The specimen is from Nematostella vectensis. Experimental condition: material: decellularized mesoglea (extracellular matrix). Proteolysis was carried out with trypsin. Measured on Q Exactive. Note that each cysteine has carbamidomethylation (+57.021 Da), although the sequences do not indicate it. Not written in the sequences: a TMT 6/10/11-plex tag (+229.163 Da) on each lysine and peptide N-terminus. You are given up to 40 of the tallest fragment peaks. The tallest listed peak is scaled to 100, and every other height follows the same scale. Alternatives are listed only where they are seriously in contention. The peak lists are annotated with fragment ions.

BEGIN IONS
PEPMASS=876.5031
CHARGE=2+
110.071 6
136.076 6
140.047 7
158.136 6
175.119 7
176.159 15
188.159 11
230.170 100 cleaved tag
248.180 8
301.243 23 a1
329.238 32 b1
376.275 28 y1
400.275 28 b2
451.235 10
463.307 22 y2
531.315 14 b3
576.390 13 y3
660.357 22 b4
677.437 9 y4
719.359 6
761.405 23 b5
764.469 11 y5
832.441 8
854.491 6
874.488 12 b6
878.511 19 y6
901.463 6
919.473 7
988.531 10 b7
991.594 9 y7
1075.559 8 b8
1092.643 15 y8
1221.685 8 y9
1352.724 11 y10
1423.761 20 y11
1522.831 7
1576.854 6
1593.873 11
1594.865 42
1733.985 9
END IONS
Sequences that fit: {"VAMETINSTLSK": 0.99}
Modifications: only the fixed ones
Mass error: +0.7 ppm
Share of listed intensity explained: 70%
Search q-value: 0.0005
Protein: Heat shock 70 kDa protein 12A (NEMVEDRAFT_v1g241559, A7RYG6)
Protein positions: 133-144
Neutral mass: 1750.992 Da